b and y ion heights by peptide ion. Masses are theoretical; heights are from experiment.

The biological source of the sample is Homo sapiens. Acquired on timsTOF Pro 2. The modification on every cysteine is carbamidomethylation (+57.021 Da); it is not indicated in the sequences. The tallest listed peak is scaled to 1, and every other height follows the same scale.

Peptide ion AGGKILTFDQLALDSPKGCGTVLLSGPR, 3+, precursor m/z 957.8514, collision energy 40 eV
314.182; 0.77 [b(4)]
329.193; 0.50 [y(3)]
427.266; 1.00 [b(5)]
540.350; 0.77 [b(6)]
641.398; 0.43 [b(7)]
642.393; 0.17 [y(6)]
671.369; 0.42 [y(13)++]
714.885; 1.00 [y(14)++]
765.912; 0.18 [b(15)++]
842.509; 0.20 [y(8)]
903.493; 0.88 [b(9)]
985.030; 0.80 [y(19)++]
1031.552; 0.65 [b(10)]
1042.544; 0.35 [y(20)++]
1116.078; 0.75 [y(21)++]
1116.583; 0.37 [y(11)]
1166.602; 0.17 [y(22)++]
1215.673; 0.35 [b(12)]
1223.144; 0.38 [y(23)++]
1279.686; 0.17 [y(24)++]
1328.757; 0.60 [b(13)]
1443.784; 0.17 [b(14)]
1543.790; 0.20 [y(15)]

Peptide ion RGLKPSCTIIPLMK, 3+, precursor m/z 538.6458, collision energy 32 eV
278.153; 0.51 [y(2)]
391.237; 0.26 [y(3)]
400.216; 0.62 [b(7)++]
450.740; 1.00 [b(8)++]
455.309; 0.62 [b(4)]
488.272; 0.95 [y(8)++]
488.290; 0.62 [y(4)]
507.282; 0.42 [b(9)++]
563.824; 0.28 [b(10)++]
601.374; 0.42 [y(5)]
612.350; 0.24 [b(11)++]
668.892; 0.51 [b(12)++]
815.506; 0.42 [y(7)]
900.472; 0.48 [b(8)]
1013.556; 0.65 [b(9)]
1126.640; 0.28 [b(10)]

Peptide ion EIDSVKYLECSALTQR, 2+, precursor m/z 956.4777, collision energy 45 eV
404.225; 0.67 [y(3)]
445.193; 0.29 [b(4)]
517.309; 0.27 [y(4)]
544.261; 0.46 [b(5)]
588.346; 0.49 [y(5)]
672.356; 0.58 [b(6)]
675.378; 0.27 [y(6)]
835.409; 1.00 [y(7)]
835.420; 0.70 [b(7)]
948.504; 0.61 [b(8)]
964.452; 0.90 [y(8)]
1077.536; 0.77 [y(9)]
1077.546; 0.14 [b(9)]
1240.599; 0.35 [y(10)]
1368.694; 0.47 [y(11)]
1395.646; 0.75 [b(12)]
1669.821; 0.14 [y(14)]

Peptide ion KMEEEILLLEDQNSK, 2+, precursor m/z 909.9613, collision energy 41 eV
234.145; 0.51 [y(2)]
348.188; 0.23 [y(3)]
476.246; 0.81 [y(4)]
518.228; 0.51 [b(4)]
591.273; 0.96 [y(5)]
647.271; 0.77 [b(5)]
720.316; 0.42 [y(6)]
760.355; 0.55 [b(6)]
833.400; 0.98 [y(7)]
873.439; 0.53 [b(7)]
946.484; 0.83 [y(8)]
986.523; 0.74 [b(8)]
1059.568; 0.89 [y(9)]
1172.652; 0.77 [y(10)]
1228.649; 0.74 [b(10)]
1343.676; 0.43 [b(11)]
1430.737; 0.57 [y(12)]
1471.735; 1.00 [b(12)]
1559.780; 0.40 [y(13)]

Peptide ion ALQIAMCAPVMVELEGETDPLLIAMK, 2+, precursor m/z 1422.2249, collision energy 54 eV
313.187; 0.98 [b(3)]
349.190; 0.26 [y(3)]
462.274; 0.12 [y(4)]
497.308; 1.00 [b(5)]
575.359; 0.29 [y(5)]
628.349; 0.62 [b(6)]
785.495; 0.13 [y(7)]
788.379; 0.49 [b(7)]
859.416; 0.67 [b(8)]
1055.538; 0.26 [b(10)]
1187.634; 0.32 [y(11)]
1285.646; 0.27 [b(12)]
1316.677; 0.57 [y(12)]
1429.761; 0.39 [y(13)]
1558.803; 0.62 [y(14)]
1656.816; 0.12 [b(15)]
1657.872; 0.51 [y(15)]

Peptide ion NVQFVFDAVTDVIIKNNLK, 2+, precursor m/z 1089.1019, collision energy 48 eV
342.177; 0.52 [b(3)]
374.240; 0.56 [y(3)]
488.283; 0.30 [y(4)]
489.246; 0.30 [b(4)]
588.314; 1.00 [b(5)]
616.378; 0.12 [y(5)]
729.462; 0.39 [y(6)]
842.546; 0.14 [y(7)]
850.409; 0.11 [b(7)]
921.446; 0.11 [b(8)]
941.614; 0.15 [y(8)]
1020.515; 0.64 [b(9)]
1056.641; 0.57 [y(9)]
1121.563; 0.48 [b(10)]
1157.689; 0.21 [y(10)]
1256.757; 0.24 [y(11)]
1327.794; 0.31 [y(12)]
1561.826; 0.44 [b(14)]
1589.890; 0.12 [y(14)]

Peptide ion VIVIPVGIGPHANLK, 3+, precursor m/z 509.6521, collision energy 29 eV
213.160; 0.54 [b(2)]
260.197; 0.14 [y(2)]
312.228; 0.49 [b(3)]
368.709; 0.41 [y(7)++]
374.240; 1.00 [y(3)]
425.251; 0.13 [y(8)++]
425.312; 0.22 [b(4)]
445.277; 0.47 [y(4)]
453.761; 0.13 [y(9)++]
503.296; 0.59 [y(10)++]
551.822; 0.29 [y(11)++]
582.336; 0.28 [y(5)]
608.364; 0.13 [y(12)++]
679.389; 0.33 [y(6)]
736.410; 0.45 [y(7)]
849.494; 0.45 [y(8)]
906.516; 0.63 [y(9)]
1005.584; 0.14 [y(10)]
1102.637; 0.53 [y(11)]

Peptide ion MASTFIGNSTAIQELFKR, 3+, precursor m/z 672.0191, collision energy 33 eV
290.117; 0.35 [b(3)]
303.214; 0.07 [y(2)]
410.737; 0.40 [y(6)++]
450.282; 0.91 [y(3)]
467.279; 0.69 [y(7)++]
502.798; 0.34 [y(8)++]
538.233; 0.37 [b(5)]
553.322; 0.53 [y(9)++]
563.366; 0.81 [y(4)]
596.838; 0.07 [y(10)++]
651.317; 0.07 [b(6)]
653.859; 0.27 [y(11)++]
682.370; 0.75 [y(12)++]
692.409; 0.40 [y(5)]
708.339; 0.07 [b(7)]
738.912; 0.53 [y(13)++]
812.446; 0.15 [y(14)++]
820.468; 0.77 [y(6)]
862.970; 0.07 [y(15)++]
906.486; 0.46 [y(16)++]
909.413; 0.07 [b(9)]
933.552; 0.69 [y(7)]
942.005; 0.08 [y(17)++]
1004.589; 0.46 [y(8)]
1105.636; 0.48 [y(9)]
1192.668; 0.47 [y(10)]
1306.711; 0.27 [y(11)]
1363.733; 1.00 [y(12)]
1476.817; 0.26 [y(13)]

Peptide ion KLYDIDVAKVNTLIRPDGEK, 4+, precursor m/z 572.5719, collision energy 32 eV
333.177; 0.64 [y(3)]
424.232; 0.69 [b(7)++]
448.204; 0.31 [y(4)]
545.257; 0.77 [y(5)]
571.812; 0.14 [y(10)++]
573.332; 0.56 [b(10)++]
621.346; 0.83 [y(11)++]
685.394; 1.00 [y(12)++]
701.358; 0.46 [y(6)]
720.912; 0.16 [y(13)++]
748.388; 0.14 [b(6)]
814.442; 0.36 [y(7)]
827.960; 0.14 [y(15)++]
927.526; 0.33 [y(8)]
942.015; 0.94 [y(17)++]
1006.562; 0.44 [b(18)++]
1028.573; 0.14 [y(9)]
1142.616; 0.54 [y(10)]
1241.685; 0.31 [y(11)]

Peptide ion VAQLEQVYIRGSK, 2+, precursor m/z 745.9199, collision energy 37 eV
291.166; 0.16 [y(3)]
299.171; 0.52 [b(3)]
412.255; 0.22 [b(4)]
447.267; 0.43 [y(4)]
541.298; 0.22 [b(5)]
560.352; 0.17 [y(5)]
669.357; 0.55 [b(6)]
723.415; 1.00 [y(6)]
768.425; 0.27 [b(7)]
822.483; 0.34 [y(7)]
931.488; 0.08 [b(8)]
950.542; 0.37 [y(8)]
1079.584; 0.36 [y(9)]
1192.668; 0.47 [y(10)]
1200.674; 0.09 [b(10)]
1320.727; 0.17 [y(11)]

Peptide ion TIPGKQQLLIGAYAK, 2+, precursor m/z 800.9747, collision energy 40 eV
218.150; 1.00 [y(2)]
381.213; 0.20 [y(3)]
452.250; 0.51 [y(4)]
497.308; 0.16 [b(5)]
509.272; 0.97 [y(5)]
622.356; 0.67 [y(6)]
735.440; 0.79 [y(7)]
848.524; 0.14 [y(8)]
976.583; 0.63 [y(9)]
1104.641; 0.40 [y(10)]
1149.699; 0.33 [b(11)]
1232.736; 0.14 [y(11)]
1386.810; 0.31 [y(13)]